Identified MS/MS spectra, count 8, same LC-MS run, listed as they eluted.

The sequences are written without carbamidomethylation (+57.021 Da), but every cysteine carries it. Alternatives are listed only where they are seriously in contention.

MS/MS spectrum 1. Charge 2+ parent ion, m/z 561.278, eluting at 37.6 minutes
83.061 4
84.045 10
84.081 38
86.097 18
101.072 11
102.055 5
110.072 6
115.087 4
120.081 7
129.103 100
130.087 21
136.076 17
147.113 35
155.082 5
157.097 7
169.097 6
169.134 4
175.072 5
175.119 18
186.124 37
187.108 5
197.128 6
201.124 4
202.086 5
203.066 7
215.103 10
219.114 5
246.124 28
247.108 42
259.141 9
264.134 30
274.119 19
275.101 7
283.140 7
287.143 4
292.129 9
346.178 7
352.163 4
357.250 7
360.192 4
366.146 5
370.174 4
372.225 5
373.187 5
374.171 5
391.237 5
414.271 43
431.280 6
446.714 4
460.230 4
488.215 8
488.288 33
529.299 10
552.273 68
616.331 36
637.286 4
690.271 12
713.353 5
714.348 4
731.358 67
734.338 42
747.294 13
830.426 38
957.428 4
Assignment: QYVDSDGPLK
ID confidence: near certain, 99%
Modifications: none
Chemical formula: C49H76N12O18
Identified fragments: y1-H2O (129.103), p-H2O²⁺ (552.273), y7 (731.358), y4 (414.271), y8 (830.426), K-NH3 immonium (84.081), y6 (616.331), y1 (147.113), a2 (264.134), y1-NH3 (130.087), b2-H2O (274.119), L/I immonium (86.097), Y immonium (136.076), b7-H2O (747.294), b6-H2O (690.271), a1 (101.072), internal VD (215.103), Q-NH3 immonium (84.045), y5 (529.299), b2 (292.129), b4-H2O (488.215), b2-NH3 (275.101), internal DS (203.066), y3 (357.250), y7-H2O (713.353), b3-H2O (373.187), internal GP (155.082), b3-NH3 (374.171), internal DS-CO (175.072), internal VD-CO (187.108), b9-H2O (957.428)

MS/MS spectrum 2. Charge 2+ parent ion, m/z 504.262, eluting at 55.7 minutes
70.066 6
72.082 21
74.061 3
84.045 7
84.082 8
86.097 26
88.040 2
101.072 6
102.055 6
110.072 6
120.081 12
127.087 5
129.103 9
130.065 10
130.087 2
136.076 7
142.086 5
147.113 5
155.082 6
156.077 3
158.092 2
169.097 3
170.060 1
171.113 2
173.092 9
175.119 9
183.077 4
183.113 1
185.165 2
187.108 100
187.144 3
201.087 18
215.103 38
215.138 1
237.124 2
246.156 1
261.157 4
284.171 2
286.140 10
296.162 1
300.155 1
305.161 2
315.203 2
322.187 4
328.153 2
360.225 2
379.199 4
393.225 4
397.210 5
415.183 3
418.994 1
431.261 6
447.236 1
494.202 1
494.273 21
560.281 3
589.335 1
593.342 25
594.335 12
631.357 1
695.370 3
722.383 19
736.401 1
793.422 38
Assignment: DVAEVTAFR
ID confidence: near certain, 99%
Modifications: none
Chemical formula: C44H70N12O15
Identified fragments: a2 (187.108), y7 (793.422), b2 (215.103), y5 (593.342), y4 (494.273), V immonium (72.082), y6 (722.383), internal AE (201.087), F immonium (120.081), b3 (286.140), internal TA (173.092), y1 (175.119), E-H2O immonium (84.045), internal TA-H2O (155.082), E immonium (102.055), y7²⁺ (397.210), y3 (393.225), internal AE-H2O (183.077), y2 (322.187), b4 (415.183), T immonium (74.061), y2-NH3 (305.161), y1-NH3 (158.092), internal VA (171.113), a1 (88.040), internal VAE (300.155)

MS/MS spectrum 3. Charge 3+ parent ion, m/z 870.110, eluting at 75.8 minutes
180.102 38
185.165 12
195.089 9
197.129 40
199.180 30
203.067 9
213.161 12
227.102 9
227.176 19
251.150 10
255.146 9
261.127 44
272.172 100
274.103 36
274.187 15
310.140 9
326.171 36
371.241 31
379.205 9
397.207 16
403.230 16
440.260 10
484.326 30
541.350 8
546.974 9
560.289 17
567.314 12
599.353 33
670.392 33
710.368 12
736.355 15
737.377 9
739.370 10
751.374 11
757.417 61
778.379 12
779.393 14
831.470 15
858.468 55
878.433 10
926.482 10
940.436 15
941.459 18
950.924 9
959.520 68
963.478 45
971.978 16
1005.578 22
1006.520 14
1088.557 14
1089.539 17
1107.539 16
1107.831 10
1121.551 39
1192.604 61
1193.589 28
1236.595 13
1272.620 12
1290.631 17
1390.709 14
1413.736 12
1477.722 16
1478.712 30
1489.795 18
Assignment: IVPVEAGPPETGATNSETTSADLVPR
ID confidence: very likely, 90%
Modifications: none
Chemical formula: C111H182N30O42
Identified fragments: y2 (272.172), y9 (959.520), y7 (757.417), y8 (858.468), internal SAD (274.103), internal PVE (326.171), y5 (599.353), y6 (670.392), y3 (371.241), y4 (484.326), internal PVEA (397.207), y19²⁺ (971.978), y10 (1088.557), a2 (185.165), y12-NH3 (1272.620), b2 (213.161), y15-NH3²⁺ (751.374), y2-NH3 (255.146)

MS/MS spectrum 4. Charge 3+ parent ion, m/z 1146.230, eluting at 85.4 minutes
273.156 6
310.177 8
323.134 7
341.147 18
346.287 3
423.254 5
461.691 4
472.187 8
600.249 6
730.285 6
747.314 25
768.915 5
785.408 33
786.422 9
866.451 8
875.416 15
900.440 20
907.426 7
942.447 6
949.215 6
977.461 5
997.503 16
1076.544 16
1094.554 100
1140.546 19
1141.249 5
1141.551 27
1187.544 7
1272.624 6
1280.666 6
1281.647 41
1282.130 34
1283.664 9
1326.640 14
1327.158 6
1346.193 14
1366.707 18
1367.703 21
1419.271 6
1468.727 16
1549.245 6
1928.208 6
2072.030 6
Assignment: NPEMQFKPNTPETVEASAVSGKPPN(+0.98)GFSAIYK
ID confidence: very likely, 90%
Modifications: deamidation on N25
Chemical formula: C153H234N38O50S
Identified fragments: y10 (1094.554), y25²⁺ (1281.647), y7 (785.408), b6 (747.314), y13+i (1367.703), y8 (900.440), p-NH3³⁺ (1140.546), b3 (341.147), y13 (1366.707), y10-H2O (1076.544), y9 (997.503), b7 (875.416), b25²⁺ (1326.640), b4 (472.187), y2 (310.177), b10 (1187.544), b16²⁺ (907.426), b3-H2O (323.134), b5 (600.249), y25-H2O²⁺ (1272.624), b6-NH3 (730.285), internal SGK (273.156), b18-H2O²⁺ (977.461), y3 (423.254), y15²⁺ (768.915)

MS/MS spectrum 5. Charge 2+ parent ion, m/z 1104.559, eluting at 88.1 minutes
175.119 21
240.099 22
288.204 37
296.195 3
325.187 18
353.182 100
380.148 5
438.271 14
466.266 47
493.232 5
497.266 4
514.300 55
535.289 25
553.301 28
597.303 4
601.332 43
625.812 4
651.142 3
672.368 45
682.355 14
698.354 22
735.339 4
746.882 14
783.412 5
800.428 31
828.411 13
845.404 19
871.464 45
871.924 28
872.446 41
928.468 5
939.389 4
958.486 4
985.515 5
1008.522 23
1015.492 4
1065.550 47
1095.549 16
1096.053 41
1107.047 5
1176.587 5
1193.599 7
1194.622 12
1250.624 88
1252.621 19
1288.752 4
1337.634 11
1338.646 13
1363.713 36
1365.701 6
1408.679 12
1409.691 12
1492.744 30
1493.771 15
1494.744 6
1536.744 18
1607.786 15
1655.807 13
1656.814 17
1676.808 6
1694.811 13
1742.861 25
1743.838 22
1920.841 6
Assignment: (-17.03)-QQLLSYELGQGHAQASPEIR
ID confidence: near certain, 99%
Modifications: cyclisation to pyroglutamate on the N-terminus
Chemical formula: C96H150N28O32
Identified fragments: b3 (353.182), y12 (1250.624), y4 (514.300), y10 (1065.550), b4 (466.266), y8 (871.464), y6 (672.368), y5 (601.332), p-NH3²⁺ (1096.053), y2 (288.204), y13 (1363.713), y7 (800.428), y14 (1492.744), y16²⁺ (871.924), b5 (553.301), b5-H2O (535.289), y16 (1742.861), y9 (1008.522), b6-H2O (698.354), b2 (240.099), y1 (175.119), b7 (845.404), b14 (1536.744), a3 (325.187), y15+i (1656.814), p-H2O²⁺ (1095.549), b15 (1607.786), a4 (438.271), y13²⁺ (682.355), y14²⁺ (746.882), b16 (1694.811), y15 (1655.807), y15²⁺ (828.411), b12+i (1338.646), b13+i (1409.691), b13 (1408.679), b12 (1337.634), y11 (1193.599), b16-H2O (1676.808), internal LSYE (493.232), y11-NH3 (1176.587), y7-NH3 (783.412), y17²⁺ (928.468), internal SYE (380.148), y12²⁺ (625.812), y4-NH3 (497.266), b9 (1015.492), y11²⁺ (597.303), b8 (958.486)

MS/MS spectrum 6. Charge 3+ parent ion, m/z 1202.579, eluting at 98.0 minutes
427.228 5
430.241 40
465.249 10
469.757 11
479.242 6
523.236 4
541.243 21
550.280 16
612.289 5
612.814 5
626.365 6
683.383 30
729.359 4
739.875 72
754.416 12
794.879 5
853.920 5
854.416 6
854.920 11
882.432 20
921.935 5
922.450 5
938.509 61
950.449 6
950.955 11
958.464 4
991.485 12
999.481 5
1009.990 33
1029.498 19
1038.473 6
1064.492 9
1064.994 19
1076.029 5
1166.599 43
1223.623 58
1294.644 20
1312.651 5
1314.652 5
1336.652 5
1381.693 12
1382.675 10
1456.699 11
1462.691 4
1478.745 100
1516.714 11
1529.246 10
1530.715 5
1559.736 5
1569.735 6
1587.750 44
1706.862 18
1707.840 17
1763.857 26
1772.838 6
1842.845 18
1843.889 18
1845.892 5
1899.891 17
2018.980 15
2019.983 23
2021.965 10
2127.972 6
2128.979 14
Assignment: APPFHPPGPMPSVGSMPSAGPMPSAGPMPSAGPVPSAR
ID confidence: very likely, 90%
Modifications: none
Chemical formula: C159H245N43O45S4
Identified fragments: y16 (1478.745), y16²⁺ (739.875), y10 (938.509), y13 (1223.623), b16 (1587.750), y12 (1166.599), y4 (430.241), y22²⁺ (1009.990), y7 (683.383), y19 (1763.857), y22+i (2019.983), internal PSAGPM (541.243), y19²⁺ (882.432), y14 (1294.644), b22²⁺+i (1064.994), b10 (1029.498), b20 (1899.891), b5 (550.280), y22 (2018.980), b22+i (2128.979), y15 (1381.693), y8 (754.416), y10²⁺ (469.757), b15 (1456.699), b20²⁺+i (950.955), b22²⁺ (1064.492), b20²⁺ (950.449), b22 (2127.972), b16-H2O (1569.735), internal PPFH (479.242), y18²⁺+i (854.416), y6 (626.365), b19²⁺ (921.935), b13 (1312.651), y18²⁺ (853.920)

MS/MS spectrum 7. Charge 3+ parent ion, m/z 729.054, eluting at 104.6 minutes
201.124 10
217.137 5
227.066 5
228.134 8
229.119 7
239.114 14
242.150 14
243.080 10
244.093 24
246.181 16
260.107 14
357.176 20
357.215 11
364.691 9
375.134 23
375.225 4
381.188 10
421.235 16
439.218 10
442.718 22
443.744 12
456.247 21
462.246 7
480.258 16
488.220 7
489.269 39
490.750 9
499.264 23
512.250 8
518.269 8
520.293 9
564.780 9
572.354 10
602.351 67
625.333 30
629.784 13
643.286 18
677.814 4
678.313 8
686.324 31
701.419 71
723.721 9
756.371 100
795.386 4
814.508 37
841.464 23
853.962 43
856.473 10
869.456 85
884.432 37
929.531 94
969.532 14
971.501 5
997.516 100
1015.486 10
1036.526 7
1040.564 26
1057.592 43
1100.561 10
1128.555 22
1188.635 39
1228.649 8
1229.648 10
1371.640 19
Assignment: IPREEMLQMQDIVLNEVK
ID confidence: near certain, 99%
Modifications: none
Chemical formula: C94H161N25O30S2
Identified fragments: b6 (756.371), b8 (997.516), y8 (929.531), b7 (869.456), y6 (701.419), y5 (602.351), y9 (1057.592), y4 (489.269), y10 (1188.635), y7 (814.508), b11²⁺ (686.324), b5 (625.333), y9-NH3 (1040.564), internal QD (244.093), a7 (841.464), internal MQD (375.134), b8²⁺ (499.264), b9 (1128.555), internal QDIV (456.247), internal QDI (357.176), b11 (1371.640), internal PREEM (643.286), y2 (246.181), internal QM (260.107), internal LQ (242.150), y3-H2O (357.215), a9 (1100.561), internal DI-CO (201.124), b9²⁺ (564.780), y9-H2O²⁺ (520.293), b8-NH3²⁺ (490.750), internal PREE (512.250), internal LN (228.134), y17²⁺ (1036.526), internal DI (229.119), internal MQDI (488.220), y3 (375.225), b11-NH3²⁺ (677.814)

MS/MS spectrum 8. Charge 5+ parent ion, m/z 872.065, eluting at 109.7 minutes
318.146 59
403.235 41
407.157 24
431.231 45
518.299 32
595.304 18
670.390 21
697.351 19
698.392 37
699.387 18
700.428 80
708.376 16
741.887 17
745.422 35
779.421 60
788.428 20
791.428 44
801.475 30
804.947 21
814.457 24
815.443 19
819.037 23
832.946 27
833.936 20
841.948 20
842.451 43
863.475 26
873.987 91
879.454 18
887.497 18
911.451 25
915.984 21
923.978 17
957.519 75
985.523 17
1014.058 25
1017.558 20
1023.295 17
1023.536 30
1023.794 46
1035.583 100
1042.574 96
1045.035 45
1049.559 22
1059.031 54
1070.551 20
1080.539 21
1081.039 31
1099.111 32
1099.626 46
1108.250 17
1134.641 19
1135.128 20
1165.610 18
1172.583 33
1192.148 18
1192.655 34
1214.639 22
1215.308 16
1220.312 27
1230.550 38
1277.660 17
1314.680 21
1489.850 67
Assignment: PGLPYGLPTGRPEFVTYQDALGLGMVHPMLIPHTPIEITK
ID confidence: very likely, 90%
Modifications: none
Chemical formula: C202H315N49O54S2
Identified fragments: y9 (1035.583), y19²⁺ (1042.574), y6 (700.428), y17²⁺ (957.519), y13 (1489.850), internal PYG (318.146), internal GLPY (431.231), b19²⁺ (1045.035), b15²⁺ (791.428), b7 (698.392), y13²⁺ (745.422), y22²⁺+i (1192.655), y20²⁺ (1099.111), y9²⁺ (518.299), b20²⁺+i (1081.039), y7 (801.475), b16-H2O²⁺ (832.946), y33³⁺ (1220.312), y15²⁺ (863.475), y18²⁺ (1014.058), internal YQD (407.157), b20²⁺ (1080.539), a7 (670.390), y14-H2O²⁺ (804.947), y9-H2O (1017.558), b16²⁺ (841.948), y21²⁺ (1134.641), y22²⁺ (1192.148), b22²⁺ (1165.610), b14²⁺ (741.887)

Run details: Sample origin: Homo sapiens. The sample: method: label-free. The peptides come from proteins digested with trypsin. How were the ions fragmented? By HCD.